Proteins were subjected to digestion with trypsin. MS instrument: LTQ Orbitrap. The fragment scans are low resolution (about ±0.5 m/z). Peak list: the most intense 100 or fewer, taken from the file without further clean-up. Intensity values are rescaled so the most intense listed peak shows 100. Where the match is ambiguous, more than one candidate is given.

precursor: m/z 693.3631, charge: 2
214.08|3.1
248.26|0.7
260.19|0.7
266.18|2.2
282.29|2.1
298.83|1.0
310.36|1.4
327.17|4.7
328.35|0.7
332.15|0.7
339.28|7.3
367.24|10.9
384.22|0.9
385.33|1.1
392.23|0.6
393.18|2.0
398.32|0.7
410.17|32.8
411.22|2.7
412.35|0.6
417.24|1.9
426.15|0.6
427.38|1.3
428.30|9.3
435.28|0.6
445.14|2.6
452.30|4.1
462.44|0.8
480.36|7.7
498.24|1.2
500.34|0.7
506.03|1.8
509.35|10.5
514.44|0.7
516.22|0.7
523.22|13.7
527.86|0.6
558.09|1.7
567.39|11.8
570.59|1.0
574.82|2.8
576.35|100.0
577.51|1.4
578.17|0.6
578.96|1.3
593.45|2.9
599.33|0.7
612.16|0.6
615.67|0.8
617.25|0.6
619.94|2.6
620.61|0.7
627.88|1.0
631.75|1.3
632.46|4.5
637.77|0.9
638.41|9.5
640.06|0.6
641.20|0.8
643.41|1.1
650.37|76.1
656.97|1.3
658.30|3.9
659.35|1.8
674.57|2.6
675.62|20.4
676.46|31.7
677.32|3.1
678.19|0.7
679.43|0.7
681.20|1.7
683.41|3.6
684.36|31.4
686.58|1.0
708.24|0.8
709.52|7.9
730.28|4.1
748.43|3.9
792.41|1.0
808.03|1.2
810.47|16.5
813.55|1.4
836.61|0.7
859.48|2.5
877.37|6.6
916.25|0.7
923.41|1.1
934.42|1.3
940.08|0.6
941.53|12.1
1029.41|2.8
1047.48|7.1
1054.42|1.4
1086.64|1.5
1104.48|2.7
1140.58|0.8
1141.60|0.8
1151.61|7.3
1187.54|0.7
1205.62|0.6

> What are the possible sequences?
FSPLMTAEGLGTR(+6.02), confident

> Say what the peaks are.
282.29 y2; 339.28 y3; 428.30 b4-NH3; 445.14 b4; 452.30 y4; 509.35 y5; 567.39 y11-H2O^2; 576.35 b5; 577.51 b5 M+1; 619.94 y12^2; 638.41 y6; 677.32 b6; 678.19 b6 M+1; 684.36 precursor-H2O^2; 709.52 y7; 730.28 b7-H2O; 748.43 b7; 810.47 y8; 859.48 b8-H2O; 877.37 b8; 941.53 y9; 1029.41 b10-H2O; 1047.48 b10; 1104.48 b11; 1151.61 y11

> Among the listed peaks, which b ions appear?
b4, b5, b6, b7, b8, b10 and b11.